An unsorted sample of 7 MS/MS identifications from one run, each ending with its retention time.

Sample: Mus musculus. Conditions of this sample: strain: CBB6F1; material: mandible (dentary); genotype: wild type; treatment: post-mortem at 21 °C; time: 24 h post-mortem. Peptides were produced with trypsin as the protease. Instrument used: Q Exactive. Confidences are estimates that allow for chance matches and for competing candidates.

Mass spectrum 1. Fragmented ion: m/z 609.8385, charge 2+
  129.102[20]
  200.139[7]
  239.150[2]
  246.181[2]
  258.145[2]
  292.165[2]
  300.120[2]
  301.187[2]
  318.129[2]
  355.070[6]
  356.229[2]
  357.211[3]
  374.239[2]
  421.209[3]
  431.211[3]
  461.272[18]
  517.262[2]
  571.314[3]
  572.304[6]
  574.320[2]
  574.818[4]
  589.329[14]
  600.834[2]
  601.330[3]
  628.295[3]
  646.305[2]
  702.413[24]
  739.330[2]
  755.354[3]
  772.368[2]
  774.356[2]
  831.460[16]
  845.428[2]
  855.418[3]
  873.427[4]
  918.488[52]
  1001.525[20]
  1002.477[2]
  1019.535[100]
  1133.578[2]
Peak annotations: 129.102 = y1-H2O+, 200.139 = b2+, 246.181 = y2+, 300.120 = int(TSE-H2O), 301.187 = b3+, 318.129 = int(TSE), 356.229 = y3-H2O+, 357.211 = y3-NH3+, 374.239 = y3+, 431.211 = int(TSEI), 461.272 = y4+, 517.262 = b5+, 571.314 = y5-H2O+, 572.304 = y5-NH3+, 574.320 = y10++, 589.329 = y5+, 600.834 = parent-H2O++, 601.330 = parent-NH3++, 702.413 = y6+, 831.460 = y7+, 845.428 = b8+, 918.488 = y8+, 1001.525 = y9-H2O+, 1019.535 = y9+
Top hit: AKTSEIQSQVK (prob. 99%)
Recorded at 33.2 min

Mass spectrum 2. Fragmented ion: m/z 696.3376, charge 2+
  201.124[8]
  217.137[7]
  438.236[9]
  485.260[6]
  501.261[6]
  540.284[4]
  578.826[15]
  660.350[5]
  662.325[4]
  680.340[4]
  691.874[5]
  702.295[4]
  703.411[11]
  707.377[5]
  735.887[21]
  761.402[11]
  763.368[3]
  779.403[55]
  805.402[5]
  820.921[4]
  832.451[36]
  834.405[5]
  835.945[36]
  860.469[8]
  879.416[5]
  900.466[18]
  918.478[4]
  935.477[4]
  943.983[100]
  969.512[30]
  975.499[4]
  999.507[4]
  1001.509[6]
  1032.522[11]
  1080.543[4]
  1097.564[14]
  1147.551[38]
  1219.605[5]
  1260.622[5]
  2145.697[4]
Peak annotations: 201.124 = y2-NH3+, 217.137 = a2+, 660.350 = y6+, 761.402 = y7+, 860.469 = y8+, 975.499 = y9+, 1032.522 = y10+, 1147.551 = y11+, 1260.622 = y12+
Top hit: MLDGDVTDVVEAK (prob. 99%)
Recorded at 72.5 min

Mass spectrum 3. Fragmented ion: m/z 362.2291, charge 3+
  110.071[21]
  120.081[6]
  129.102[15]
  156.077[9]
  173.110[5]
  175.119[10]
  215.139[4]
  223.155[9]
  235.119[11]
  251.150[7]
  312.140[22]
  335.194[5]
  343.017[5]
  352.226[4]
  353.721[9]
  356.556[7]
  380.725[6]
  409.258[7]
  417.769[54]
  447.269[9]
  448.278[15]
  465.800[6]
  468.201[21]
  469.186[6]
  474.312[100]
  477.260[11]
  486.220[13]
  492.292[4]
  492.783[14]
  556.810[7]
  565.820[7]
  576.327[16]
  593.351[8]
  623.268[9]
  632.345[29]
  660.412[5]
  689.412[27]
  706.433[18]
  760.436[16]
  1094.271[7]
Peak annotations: 110.071 = H immonium, 175.119 = y1+, 223.155 = a2+, 251.150 = b2+, 353.721 = y5++, 356.556 = parent-NH3+++, 409.258 = y6-NH3++, 417.769 = y6++, 447.269 = b7-NH3++, 465.800 = y7-NH3++, 474.312 = y7++, 477.260 = y3-NH3+, 576.327 = y4-NH3+, 593.351 = y4+, 689.412 = y5-NH3+, 706.433 = y5+
Top hit: HLKIVYRR (prob. 99%)
Recorded at 36.2 min

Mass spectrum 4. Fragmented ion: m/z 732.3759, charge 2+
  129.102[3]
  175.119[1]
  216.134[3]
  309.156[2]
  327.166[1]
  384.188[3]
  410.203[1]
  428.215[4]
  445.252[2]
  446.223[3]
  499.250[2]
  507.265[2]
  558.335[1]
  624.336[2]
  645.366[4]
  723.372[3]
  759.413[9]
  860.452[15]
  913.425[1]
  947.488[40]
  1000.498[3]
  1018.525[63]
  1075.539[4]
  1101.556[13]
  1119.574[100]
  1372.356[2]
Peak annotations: 175.119 = y1+, 216.134 = int(SK), 327.166 = b3-H2O+, 428.215 = b4-H2O+, 445.252 = y4+, 446.223 = b4+, 499.250 = b5-H2O+, 558.335 = y5+, 624.336 = y12++, 645.366 = y6+, 723.372 = parent-H2O++, 759.413 = y7+, 860.452 = y8+, 947.488 = y9+, 1018.525 = y10+, 1101.556 = y11-H2O+, 1119.574 = y11+
Top hit: [Acetyl]-SSKTASTNSIAQAR (prob. 99%)
Recorded at 40.6 min

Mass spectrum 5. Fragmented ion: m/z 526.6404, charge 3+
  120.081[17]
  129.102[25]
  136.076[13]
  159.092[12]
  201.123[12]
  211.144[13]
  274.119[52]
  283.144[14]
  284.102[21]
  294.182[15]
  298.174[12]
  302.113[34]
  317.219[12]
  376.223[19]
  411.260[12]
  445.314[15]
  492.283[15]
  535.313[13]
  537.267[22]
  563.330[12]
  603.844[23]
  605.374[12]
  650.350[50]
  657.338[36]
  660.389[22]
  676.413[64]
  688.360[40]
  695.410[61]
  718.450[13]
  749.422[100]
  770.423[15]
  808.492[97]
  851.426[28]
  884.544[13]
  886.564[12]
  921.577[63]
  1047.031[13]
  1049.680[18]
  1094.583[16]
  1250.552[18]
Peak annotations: 129.102 = y1-H2O+, 136.076 = Y immonium, 159.092 = W immonium, 201.123 = a2+, 317.219 = y3+, 445.314 = y4+, 492.283 = int(LSYK), 657.338 = b5+, 695.410 = y6+, 770.423 = b6+, 808.492 = y7+, 921.577 = y8+, 1049.680 = y9+
Top hit: IDWNKILSYKIGK (prob. 99%)
Recorded at 89.2 min

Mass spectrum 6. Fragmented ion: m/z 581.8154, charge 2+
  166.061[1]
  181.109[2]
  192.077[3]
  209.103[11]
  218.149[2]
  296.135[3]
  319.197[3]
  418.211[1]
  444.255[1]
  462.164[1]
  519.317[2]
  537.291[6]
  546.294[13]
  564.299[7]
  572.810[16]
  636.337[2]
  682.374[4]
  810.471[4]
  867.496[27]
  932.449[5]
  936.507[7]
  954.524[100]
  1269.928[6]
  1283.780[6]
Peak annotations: 181.109 = a2+, 209.103 = b2+, 218.149 = y2+, 296.135 = b3+, 319.197 = y3+, 519.317 = y5+, 537.291 = y10-H2O++, 546.294 = y10++, 572.810 = parent-H2O++, 682.374 = y6+, 810.471 = y7+, 867.496 = y8+, 936.507 = y9-H2O+, 954.524 = y9+
Top hit: AHSGKYSITAK (prob. 99%)
Recorded at 30.2 min

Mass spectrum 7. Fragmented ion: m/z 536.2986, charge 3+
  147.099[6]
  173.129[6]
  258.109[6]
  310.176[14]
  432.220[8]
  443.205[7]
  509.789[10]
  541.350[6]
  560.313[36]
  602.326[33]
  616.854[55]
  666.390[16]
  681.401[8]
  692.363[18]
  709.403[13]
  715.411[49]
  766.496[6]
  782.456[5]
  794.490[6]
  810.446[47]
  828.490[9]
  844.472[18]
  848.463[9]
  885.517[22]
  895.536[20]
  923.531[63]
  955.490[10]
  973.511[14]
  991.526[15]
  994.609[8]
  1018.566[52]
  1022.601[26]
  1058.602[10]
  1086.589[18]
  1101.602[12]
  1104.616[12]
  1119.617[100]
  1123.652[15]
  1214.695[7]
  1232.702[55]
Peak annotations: 258.109 = b3-H2O+, 310.176 = y2+, 509.789 = y9++, 560.313 = y10++, 616.854 = y11++, 666.390 = y12++, 692.363 = y6+, 848.463 = y7+, 1018.566 = y9+, 1101.602 = y10-H2O+, 1119.617 = y10+, 1214.695 = y11-H2O+, 1232.702 = y11+
Top hit: SSTVLTGLRPGVEYK (prob. 99%)
Recorded at 65.8 min